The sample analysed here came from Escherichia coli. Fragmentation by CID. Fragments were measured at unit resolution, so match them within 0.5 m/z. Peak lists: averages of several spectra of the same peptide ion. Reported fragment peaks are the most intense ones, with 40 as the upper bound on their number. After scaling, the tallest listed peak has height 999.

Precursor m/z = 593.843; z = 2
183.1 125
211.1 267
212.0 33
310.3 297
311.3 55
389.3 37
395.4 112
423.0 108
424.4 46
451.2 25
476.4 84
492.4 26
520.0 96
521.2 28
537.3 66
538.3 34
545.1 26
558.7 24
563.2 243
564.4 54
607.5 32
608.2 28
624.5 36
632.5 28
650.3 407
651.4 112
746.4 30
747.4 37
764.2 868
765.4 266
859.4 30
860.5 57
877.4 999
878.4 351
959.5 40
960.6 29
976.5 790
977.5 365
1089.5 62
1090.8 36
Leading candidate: PLVINSSSTIR 0.99
Mods: none | Chemical formula: C51H91N15O17 | Monoisotopic mass: 1185.6717 Da | Share of listed intensity explained: 87% | Residues whose order the peaks leave open: T9-R11
Fragment ions:
| m/z | ion |
|---|---|
| 877.4 | y(8) |
| 764.2 | y(7) |
| 976.5 | y(9) |
| 650.3 | y(6) |
| 977.5 | y(9) iso1 |
| 878.4 | y(8) iso1 |
| 310.3 | b(3) |
| 211.1 | b(2) |
| 563.2 | y(5) |
| 183.1 | a(2) |
| 651.4 | y(6) iso1 |
| 395.4 | a(4) |
| 423.0 | b(4) |
| 476.4 | y(4) |
| 537.3 | b(5) |
| 1089.5 | y(10) |
| 860.5 | y(8)-NH3 |
| 959.5 | y(9)-NH3 |
| 747.4 | y(7)-NH3 |
| 389.3 | y(3) |
| 624.5 | b(6) |
| 607.5 | b(6)-NH3 |
| 859.4 | y(8)-H2O |
| 746.4 | y(7)-H2O |
| 960.6 | y(9)-NH3 iso1 |